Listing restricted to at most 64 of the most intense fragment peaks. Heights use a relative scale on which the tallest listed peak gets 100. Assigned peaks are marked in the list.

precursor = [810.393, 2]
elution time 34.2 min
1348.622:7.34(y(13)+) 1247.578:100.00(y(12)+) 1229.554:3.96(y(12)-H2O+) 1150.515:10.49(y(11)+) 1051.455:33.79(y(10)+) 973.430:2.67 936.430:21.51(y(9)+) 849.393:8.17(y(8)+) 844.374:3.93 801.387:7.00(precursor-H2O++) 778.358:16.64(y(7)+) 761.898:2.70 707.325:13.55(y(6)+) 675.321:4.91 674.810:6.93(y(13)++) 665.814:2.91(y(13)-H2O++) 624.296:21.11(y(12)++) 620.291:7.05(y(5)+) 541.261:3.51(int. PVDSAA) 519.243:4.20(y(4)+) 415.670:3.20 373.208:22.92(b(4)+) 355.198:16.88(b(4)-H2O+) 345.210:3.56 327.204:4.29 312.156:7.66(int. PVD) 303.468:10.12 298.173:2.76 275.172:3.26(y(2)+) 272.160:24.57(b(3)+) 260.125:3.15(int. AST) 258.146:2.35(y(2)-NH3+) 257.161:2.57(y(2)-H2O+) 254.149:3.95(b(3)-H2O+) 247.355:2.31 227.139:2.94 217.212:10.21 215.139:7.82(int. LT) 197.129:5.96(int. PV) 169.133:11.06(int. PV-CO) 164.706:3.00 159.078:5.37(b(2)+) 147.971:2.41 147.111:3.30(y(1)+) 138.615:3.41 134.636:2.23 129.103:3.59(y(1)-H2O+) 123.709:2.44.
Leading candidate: TGLTPVDSAASTDEQK
Confidence: high, 99%
Molecular formula: C66H110N18O29
Theoretical neutral mass: 1618.7686 Da
Matched intensity: 85%
Cleavages seen: 13 of 15
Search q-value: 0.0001
Taxon: Drosophila melanogaster

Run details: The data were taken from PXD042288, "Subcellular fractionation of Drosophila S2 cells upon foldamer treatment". Taxonomy: Drosophila melanogaster. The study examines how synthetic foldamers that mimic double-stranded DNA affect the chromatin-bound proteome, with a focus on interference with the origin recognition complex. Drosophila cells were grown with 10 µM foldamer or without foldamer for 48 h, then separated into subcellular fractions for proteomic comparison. The peptides come from proteins digested with trypsin. The instrument in this experiment was Q Exactive HF; ions were fragmented by HCD.